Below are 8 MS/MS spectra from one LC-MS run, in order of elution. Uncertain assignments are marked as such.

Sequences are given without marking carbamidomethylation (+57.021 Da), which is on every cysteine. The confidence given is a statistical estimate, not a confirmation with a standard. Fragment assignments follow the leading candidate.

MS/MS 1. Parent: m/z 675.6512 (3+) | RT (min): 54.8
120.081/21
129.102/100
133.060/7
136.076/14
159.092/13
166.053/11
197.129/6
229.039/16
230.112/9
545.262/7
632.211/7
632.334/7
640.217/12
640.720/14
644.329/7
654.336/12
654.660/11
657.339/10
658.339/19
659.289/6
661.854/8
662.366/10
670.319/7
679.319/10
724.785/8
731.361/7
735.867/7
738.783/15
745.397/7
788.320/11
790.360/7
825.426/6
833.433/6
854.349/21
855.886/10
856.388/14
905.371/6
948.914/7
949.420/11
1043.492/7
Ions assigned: 166.053 = y1+, 854.349 = y8+, 855.886 = y15++, 948.914 = y16++, 1043.492 = b8+, 790.360 = y8-CH4SO+, 159.092 = imm W, 856.388 = y15++ isotope, 949.420 = y16++ isotope
Putative IDs:
- KWDAWNELKGTSKEDAM[Oxidation] (0.90)
Modifications: oxidation on M17; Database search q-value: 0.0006; Protein's organism: Homo sapiens; Neutral mass: 2023.932 Da

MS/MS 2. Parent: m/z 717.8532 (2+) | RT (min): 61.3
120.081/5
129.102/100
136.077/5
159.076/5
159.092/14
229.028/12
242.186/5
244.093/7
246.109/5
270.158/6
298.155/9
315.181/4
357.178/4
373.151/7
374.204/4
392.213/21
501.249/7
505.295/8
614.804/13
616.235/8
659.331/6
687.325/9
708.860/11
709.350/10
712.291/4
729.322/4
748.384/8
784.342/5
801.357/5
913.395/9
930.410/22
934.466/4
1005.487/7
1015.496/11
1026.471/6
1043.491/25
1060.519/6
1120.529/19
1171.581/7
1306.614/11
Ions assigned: 392.213 = y4+, 505.295 = y5+, 748.384 = y7+, 934.466 = y8+, 1005.487 = y9+, 1120.529 = y10+, 1306.614 = y11+, 315.181 = b2+, 501.249 = b4+, 687.325 = b5+, 801.357 = b6+, 930.410 = b7+, 1043.491 = b8+, 1171.581 = b9+, 614.804 = b10++, 246.109 = y3-H2O+, 374.204 = y4-H2O+, 298.155 = b2-NH3+, 784.342 = b6-NH3+, 913.395 = b7-NH3+, 1026.471 = b8-NH3+, 659.331 = a5+, 1015.496 = a8+, 708.860 = parent-H2O++, 709.350 = parent-NH3++, 159.076 = internal GT, 242.186 = internal LK, 244.093 = internal NE, 357.178 = internal NEL, 373.151 = internal WDA, 159.092 = imm W
Putative IDs:
- KWDAWNELKGTS (0.99)
Modifications: none; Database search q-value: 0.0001; Protein's organism: Homo sapiens; Neutral mass: 1433.692 Da

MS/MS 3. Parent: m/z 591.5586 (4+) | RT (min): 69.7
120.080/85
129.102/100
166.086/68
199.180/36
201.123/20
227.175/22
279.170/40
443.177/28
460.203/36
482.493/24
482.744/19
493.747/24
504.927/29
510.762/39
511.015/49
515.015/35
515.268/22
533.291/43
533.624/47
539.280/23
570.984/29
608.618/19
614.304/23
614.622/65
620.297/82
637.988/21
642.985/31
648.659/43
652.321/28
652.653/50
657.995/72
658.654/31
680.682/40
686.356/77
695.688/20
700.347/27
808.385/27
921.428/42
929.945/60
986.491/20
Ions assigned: 166.086 = y1+, 279.170 = y2+, 460.203 = b4+, 808.385 = b13++, 929.945 = b15++, 620.297 = b15+++, 986.491 = b16++, 657.995 = b16+++, 695.688 = b17+++, 443.177 = b4-NH3+, 921.428 = b15-NH3++, 120.080 = imm F
Putative IDs:
- KTDDQRNRLQEACKDILLF (0.90)
Modifications: only the fixed ones; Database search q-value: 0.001; Protein's organism: Homo sapiens; Neutral mass: 2362.205 Da

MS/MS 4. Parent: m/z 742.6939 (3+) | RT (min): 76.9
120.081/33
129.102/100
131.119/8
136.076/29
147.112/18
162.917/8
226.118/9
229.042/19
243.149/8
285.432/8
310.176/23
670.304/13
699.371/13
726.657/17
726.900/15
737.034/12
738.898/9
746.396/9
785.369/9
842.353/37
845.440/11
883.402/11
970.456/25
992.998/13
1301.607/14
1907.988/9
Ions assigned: 147.112 = y1+, 310.176 = y2+, 670.304 = y6+, 842.353 = y8+, 970.456 = y9+, 1301.607 = y12+, 243.149 = b2+, 129.102 = y1-H2O+, 226.118 = b2-NH3+, 120.081 = imm F, 136.076 = imm Y
Putative IDs:
- KNFATSLYSMIKGDTSGDYK (0.90)
Modifications: none; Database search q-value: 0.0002; Protein's organism: Homo sapiens; Neutral mass: 2225.060 Da

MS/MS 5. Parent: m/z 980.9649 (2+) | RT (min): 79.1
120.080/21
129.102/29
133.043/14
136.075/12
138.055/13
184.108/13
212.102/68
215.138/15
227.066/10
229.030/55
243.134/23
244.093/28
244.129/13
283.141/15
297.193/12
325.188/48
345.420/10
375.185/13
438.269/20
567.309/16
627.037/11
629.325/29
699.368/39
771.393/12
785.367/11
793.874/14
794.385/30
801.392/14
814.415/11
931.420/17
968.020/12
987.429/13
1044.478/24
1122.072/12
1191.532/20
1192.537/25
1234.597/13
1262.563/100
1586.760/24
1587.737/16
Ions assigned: 375.185 = y3+, 699.368 = y6+, 244.129 = b2+, 629.325 = b6+, 987.429 = b10+, 1044.478 = b11+, 1191.532 = b12+, 1262.563 = b13+, 1586.760 = b16+, 793.874 = b16++, 244.093 = y2-H2O+, 785.367 = b16-NH3++, 283.141 = internal APN, 325.188 = internal PNI, 438.269 = internal PNIL, 120.080 = imm F, 1192.537 = b12+ isotope
Putative IDs:
- KDATNVGDEGGFAPNILEN (0.90)
Modifications: none; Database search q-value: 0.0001; Neutral mass: 1959.915 Da

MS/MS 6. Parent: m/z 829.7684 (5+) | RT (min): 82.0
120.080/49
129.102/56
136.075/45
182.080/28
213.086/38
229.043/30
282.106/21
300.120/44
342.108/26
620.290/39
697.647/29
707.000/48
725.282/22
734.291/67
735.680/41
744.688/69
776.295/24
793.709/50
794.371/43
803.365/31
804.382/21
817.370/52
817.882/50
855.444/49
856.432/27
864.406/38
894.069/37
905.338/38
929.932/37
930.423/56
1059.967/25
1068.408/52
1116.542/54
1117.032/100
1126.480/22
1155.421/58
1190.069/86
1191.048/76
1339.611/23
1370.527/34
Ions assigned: 182.080 = y1+, 342.108 = y2+, 776.295 = y5+, 905.338 = y6+, 1068.408 = y7+, 1155.421 = y8+, 1370.527 = y11+, 734.291 = y12++, 817.370 = b12++, 929.932 = b14++, 620.290 = b14+++, 1059.967 = b16++, 707.000 = b16+++, 1116.542 = b17++, 744.688 = b17+++, 1190.069 = b18++, 793.709 = b18+++, 864.406 = b20+++, 1339.611 = b21++, 725.282 = y12-H2O++, 213.086 = internal PD, 282.106 = internal PDS-H2O, 300.120 = internal PDS, 120.080 = imm F, 136.075 = imm Y
Putative IDs:
- KEAEEEFWYRQHPQPYIFPDSPGGTSYERYDCY (0.90)
Modifications: only the fixed ones; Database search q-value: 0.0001; Protein's organism: Homo sapiens; Neutral mass: 4143.806 Da

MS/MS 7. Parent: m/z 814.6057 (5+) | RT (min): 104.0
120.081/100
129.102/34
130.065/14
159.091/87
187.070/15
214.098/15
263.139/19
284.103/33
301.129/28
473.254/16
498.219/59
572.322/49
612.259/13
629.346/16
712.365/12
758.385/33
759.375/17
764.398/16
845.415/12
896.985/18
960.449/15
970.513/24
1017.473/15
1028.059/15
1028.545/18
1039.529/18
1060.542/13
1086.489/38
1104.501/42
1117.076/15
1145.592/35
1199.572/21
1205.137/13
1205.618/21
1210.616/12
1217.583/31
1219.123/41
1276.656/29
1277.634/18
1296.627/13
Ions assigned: 263.139 = y2+, 1028.059 = y18++, 1276.656 = y23++, 473.254 = b4+, 572.322 = b5+, 629.346 = b6+, 758.385 = b7+, 845.415 = b8+, 960.449 = b9+, 1017.473 = b10+, 1104.501 = b11+, 1217.583 = b12+, 970.513 = y17-H2O++, 1219.123 = y22-H2O++, 1086.489 = b11-H2O+, 187.070 = internal GE, 301.129 = internal WN, 498.219 = internal PDGID, 120.081 = imm F, 159.091 = imm W
Putative IDs:
- KCIAVGESDGSIWNPDGIDPKELEDFKLQHGSILGFP (0.90)
Modifications: only the fixed ones; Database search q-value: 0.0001; Neutral mass: 4067.992 Da

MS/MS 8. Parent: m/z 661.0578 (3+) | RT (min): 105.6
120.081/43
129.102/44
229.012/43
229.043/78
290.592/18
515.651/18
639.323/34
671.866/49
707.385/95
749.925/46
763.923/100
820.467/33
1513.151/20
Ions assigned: 671.866 = b13++, 707.385 = b14++, 763.923 = b15++, 820.467 = b16++, 120.081 = imm F
Putative IDs:
- KGRAQLGVQAFADALLIIP (0.60)
- other (0.40)
Neutral mass: 1980.152 Da

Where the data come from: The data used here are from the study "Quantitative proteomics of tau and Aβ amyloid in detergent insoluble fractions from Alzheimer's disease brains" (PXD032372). Material from Homo sapiens was analysed. enzyme=Lys-N. For these measurements the instrument was Orbitrap Eclipse and fragmentation was done by HCD.